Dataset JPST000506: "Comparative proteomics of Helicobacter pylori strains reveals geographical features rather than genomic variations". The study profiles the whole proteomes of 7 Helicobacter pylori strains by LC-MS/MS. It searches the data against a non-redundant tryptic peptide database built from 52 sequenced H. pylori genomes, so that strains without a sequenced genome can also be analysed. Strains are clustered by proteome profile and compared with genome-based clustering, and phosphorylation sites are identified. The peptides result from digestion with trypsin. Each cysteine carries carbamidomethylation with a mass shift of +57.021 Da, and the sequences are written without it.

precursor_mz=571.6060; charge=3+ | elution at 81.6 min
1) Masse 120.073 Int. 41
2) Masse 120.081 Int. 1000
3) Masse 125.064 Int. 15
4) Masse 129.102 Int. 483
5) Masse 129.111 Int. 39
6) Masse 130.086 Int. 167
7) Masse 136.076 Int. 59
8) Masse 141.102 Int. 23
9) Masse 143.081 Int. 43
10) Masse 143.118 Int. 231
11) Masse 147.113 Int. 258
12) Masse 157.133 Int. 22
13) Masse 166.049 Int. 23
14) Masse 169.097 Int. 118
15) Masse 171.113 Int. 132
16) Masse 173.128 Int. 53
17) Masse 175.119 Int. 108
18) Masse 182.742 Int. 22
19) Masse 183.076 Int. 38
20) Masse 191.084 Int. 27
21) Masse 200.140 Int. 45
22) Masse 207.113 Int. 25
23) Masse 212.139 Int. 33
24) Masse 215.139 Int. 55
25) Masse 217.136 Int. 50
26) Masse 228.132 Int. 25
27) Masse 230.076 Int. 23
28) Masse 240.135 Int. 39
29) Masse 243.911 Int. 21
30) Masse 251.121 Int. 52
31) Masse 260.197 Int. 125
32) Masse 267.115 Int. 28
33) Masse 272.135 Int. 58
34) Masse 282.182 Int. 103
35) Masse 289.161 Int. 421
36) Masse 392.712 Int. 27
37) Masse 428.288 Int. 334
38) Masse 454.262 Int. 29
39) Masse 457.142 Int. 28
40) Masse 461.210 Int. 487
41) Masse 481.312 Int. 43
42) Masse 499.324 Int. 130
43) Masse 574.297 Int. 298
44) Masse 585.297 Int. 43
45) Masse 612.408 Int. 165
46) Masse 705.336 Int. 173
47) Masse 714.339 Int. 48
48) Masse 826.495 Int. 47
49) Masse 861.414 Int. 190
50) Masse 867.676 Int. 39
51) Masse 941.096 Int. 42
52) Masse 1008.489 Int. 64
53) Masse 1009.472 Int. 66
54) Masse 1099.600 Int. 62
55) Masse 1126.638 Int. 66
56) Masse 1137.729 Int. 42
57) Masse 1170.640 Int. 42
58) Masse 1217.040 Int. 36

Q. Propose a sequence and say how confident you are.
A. KINNDEFFMIGDNR
Confidence in the match: secure, 99%

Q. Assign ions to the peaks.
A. Imm-F at 120.081, y1 at 175.119, internal IN-CO at 200.140, internal IN at 228.132, internal ND at 230.076, y2-NH3 at 272.135, y2 at 289.161, y4 at 461.210, y5 at 574.297, b5 at 585.297, y6 at 705.336, b6 at 714.339, b7 at 861.414, b8 at 1008.489
Likely co-fragmented peptide: LGITSLGDKDVIAPAIK (3+, m/z 571.00): y1 at 147.113, b2 at 171.113, y2 at 260.197, y4 at 428.288, y5 at 499.324, y6 at 612.408, b11 at 1099.600